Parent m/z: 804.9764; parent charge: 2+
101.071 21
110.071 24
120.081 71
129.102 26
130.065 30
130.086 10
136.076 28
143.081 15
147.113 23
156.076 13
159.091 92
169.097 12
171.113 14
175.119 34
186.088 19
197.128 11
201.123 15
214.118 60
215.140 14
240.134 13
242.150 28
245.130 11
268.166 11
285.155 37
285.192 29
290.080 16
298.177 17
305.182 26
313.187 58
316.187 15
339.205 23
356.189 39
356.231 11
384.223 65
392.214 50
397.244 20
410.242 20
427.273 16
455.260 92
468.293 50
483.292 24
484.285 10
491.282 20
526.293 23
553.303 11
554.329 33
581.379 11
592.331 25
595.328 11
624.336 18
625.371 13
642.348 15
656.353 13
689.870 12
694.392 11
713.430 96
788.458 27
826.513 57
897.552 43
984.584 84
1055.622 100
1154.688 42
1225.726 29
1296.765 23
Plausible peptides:
1) AAAVAAVASAIPTVAAVR | 0.99
Formula: C71H125N21O21
Calculated monoisotopic mass: 1607.9359 Da
Precursor mass error: +1.5 ppm
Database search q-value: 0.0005
Matched peaks:
| m/z | ion |
|---|---|
| 143.081 | b2 |
| 171.113 | AV internal |
| 175.119 | y1 |
| 201.123 | TV internal |
| 214.118 | b3 |
| 242.150 | AAV internal |
| 285.192 | a4 |
| 298.177 | PTV internal |
| 313.187 | b4 |
| 356.231 | a5 |
| 384.223 | b5 |
| 455.260 | b6 |
| 484.285 | y10-NH3^2 |
| 554.329 | b7 |
| 625.371 | b8 |
| 694.392 | b9-H2O |
| 713.430 | y7 |
| 826.513 | y8 |
| 897.552 | y9 |
| 984.584 | y10 |
| 1055.622 | y11 |
| 1154.688 | y12 |
| 1225.726 | y13 |
| 1296.765 | y14 |

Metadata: Origin (species): Arabidopsis thaliana. Sample details: material: anthers; time: flower stage 12-15; genotype: QQS overexpression (35S:QQS-Flag); extract: anti-FLAG immunoprecipitation. For digestion, trypsin was used. The instrument was LTQ, and the fragmentation method was HCD.